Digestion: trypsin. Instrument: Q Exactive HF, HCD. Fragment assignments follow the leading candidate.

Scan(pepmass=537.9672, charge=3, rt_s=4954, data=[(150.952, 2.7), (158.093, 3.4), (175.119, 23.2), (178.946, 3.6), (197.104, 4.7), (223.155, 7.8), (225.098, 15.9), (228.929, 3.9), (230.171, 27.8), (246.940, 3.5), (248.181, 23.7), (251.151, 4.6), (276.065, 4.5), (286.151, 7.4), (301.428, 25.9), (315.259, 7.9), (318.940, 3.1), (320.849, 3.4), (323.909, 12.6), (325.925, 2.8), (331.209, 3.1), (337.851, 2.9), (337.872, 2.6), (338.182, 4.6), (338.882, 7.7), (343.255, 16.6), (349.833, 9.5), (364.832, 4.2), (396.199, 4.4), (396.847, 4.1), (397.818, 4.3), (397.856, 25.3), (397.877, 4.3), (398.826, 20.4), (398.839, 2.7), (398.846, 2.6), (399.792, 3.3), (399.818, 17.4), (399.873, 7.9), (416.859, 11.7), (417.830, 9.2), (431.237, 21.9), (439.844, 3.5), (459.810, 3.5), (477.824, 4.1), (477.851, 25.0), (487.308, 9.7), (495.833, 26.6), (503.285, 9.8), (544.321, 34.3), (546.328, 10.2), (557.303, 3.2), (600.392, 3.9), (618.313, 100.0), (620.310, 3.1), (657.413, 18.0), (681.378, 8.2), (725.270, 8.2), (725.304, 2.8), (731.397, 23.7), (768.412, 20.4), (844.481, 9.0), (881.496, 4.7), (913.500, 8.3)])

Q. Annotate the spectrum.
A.
ion	m/z
y1 +R	175.119
y3 +QQ	431.237
y4 +L	544.321
y5 +H	681.378
y6 +S	768.412
y7 +L	881.496
b1 +[TMT6plex]-L	343.255
b2 +C[Carbamidomethyl]	503.285
b3 +D	618.313
b4 +L	731.397
b5 +L	844.481
y1-NH3	158.093
y2-NH3	286.151
b6-H2O	913.500
a1	315.259
internal SH-CO	197.104
internal HL-CO	223.155
internal SH	225.098
internal HL	251.151
internal C[Carbamidomethyl]D	276.065
internal LSH	338.182
tag ion	230.171

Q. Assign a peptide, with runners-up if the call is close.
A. [TMT6plex]-LC[Carbamidomethyl]DLLSHLQQR - near certain, 99%

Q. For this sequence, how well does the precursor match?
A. The m/z calculates to 537.9661, so the error is +2.0 ppm.

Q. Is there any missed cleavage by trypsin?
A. No site was missed.